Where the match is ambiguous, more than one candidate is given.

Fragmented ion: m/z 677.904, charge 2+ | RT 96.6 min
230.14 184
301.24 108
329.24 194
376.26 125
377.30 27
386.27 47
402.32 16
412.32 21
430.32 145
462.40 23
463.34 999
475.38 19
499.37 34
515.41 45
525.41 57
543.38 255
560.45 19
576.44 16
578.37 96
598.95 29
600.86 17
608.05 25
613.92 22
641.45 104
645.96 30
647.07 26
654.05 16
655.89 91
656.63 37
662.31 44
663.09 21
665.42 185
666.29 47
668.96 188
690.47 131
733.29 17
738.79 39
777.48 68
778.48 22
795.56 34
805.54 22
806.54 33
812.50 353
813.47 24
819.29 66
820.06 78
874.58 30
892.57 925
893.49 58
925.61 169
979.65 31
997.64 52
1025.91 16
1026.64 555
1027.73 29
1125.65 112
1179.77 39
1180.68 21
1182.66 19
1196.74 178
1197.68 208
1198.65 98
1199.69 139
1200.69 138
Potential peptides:
1) [TMT6plex]-VTLFSDSK[TMT6plex] | 0.99
Modified residues: a TMT 6/10/11-plex tag on the N-terminus and a TMT 6/10/11-plex tag on K8
Formula: C56[13C]8H105N11[15N]2O18
Calculated monoisotopic mass: 1353.7910 Da
Explained intensity: 70%
Cleavages seen: 7 of 7
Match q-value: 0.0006
Protein: Ribosome biogenesis protein BMS1 homolog (BMS1, Q14692)
Organism: Homo sapiens
Measured neutral mass: 1353.793 Da
Fragment assignments: 301.24 a1 | 329.24 b1 | 376.26 y1 | 377.30 y1 13C | 402.32 a2 | 412.32 b2-18 | 430.32 b2 | 463.34 y2 | 515.41 a3 | 525.41 b3-18 | 543.38 b3 | 578.37 y3 | 665.42 y4 | 666.29 y4 13C | 668.96 precursor-18^2 | 690.47 b4 | 777.48 b5 | 778.48 b5 13C | 812.50 y5 | 813.47 y5 13C | 874.58 b6-18 | 892.57 b6 | 893.49 b6 13C | 925.61 y6 | 979.65 b7 | 1026.64 y7 | 1027.73 y7 13C

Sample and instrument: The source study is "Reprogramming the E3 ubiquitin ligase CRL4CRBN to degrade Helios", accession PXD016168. Biological source: Homo sapiens. Conditions of this sample: run type: fraction series; strain: Jurkat; material: cells; health: T-cell acute lymphoblastic leukemia cell line; time: 4 hours; tmt channels: vehicle (DMSO) x3, ALV1 1 µM, ALV2 1 µM; fraction: 8. Digestion enzyme: trypsin. The peptide ions were fragmented by CID; the mass spectrometer was Orbitrap Fusion Lumos. The fragment scans are low resolution (about ±0.5 m/z).